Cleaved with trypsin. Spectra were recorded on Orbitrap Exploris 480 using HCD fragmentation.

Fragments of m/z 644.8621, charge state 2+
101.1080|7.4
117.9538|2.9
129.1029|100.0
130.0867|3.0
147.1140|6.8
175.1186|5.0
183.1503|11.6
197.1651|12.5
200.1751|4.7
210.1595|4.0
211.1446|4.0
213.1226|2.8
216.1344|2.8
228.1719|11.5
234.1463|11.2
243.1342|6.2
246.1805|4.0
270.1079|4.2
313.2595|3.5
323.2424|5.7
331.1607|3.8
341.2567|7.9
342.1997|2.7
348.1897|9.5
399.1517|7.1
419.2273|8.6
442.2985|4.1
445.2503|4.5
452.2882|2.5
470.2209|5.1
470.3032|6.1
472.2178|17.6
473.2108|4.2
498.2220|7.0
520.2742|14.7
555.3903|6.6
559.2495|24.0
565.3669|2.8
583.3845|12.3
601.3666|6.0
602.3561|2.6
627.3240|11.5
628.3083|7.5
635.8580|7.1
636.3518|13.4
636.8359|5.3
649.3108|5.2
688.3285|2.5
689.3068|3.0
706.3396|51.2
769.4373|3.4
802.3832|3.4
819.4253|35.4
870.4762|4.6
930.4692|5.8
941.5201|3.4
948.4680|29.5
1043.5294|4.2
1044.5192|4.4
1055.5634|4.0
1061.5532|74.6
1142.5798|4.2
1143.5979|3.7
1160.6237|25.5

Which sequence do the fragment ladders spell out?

At charge 2+, a precursor m/z of 644.8621 gives a neutral mass of 1287.710 Da.

y ladder, starting at 19.018 for water plus a proton, read from the C-terminus:
y1 147.1140: +128.0962 = K
y2 234.1463: +87.0323 = S
y3 348.1897: +114.0434 = N
y4 419.2273: +71.0376 = A
y5 520.2742: +101.0469 = T
y 706.3396: +186.0654 = perhaps W, or A + D, or E + G (order unknown)
y 819.4253: +113.0857 = L/I
y 948.4680: +129.0427 = E
y 1061.5532: +113.0852 = L/I
y 1160.6237: +99.0705 = V
Last y ion to MH+: 128.09 = K

b series | from N-terminus | start H+ (1.007):
b2 228.1719: +227.1646 = perhaps K + V (order unknown)
b3 341.2567: +113.0848 = L/I
b4 470.3032: +129.0465 = E
b5 583.3845: +113.0813 = L/I

These steps get as far as KVLEL[186.0654]TANSK, leaving the gaps open. Any L could be I.

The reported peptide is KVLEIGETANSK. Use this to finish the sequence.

186.0654 = GE (calculated 186.064)
Calculated mass 1287.703 Da; observed 1287.710 Da.

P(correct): 0.99
Assigned peaks:
101.1080  a1
129.1029  y1-18
130.0867  y1-17
147.1140  y1
200.1751  a2
210.1595  b2-18
211.1446  b2-17
216.1344  y2-18
228.1719  b2
234.1463  y2
243.1342  int LE
313.2595  a3
323.2424  b3-18
331.1607  y3-17
341.2567  b3
348.1897  y3
419.2273  y4
452.2882  b4-18
470.3032  b4
520.2742  y5
555.3903  a5
583.3845  b5
635.8580  prec-18^2
636.3518  prec-17^2
688.3285  y7-18
706.3396  y7
819.4253  y8
948.4680  y9
1044.5192  y10-17
1061.5532  y10
1143.5979  y11-17
1160.6237  y11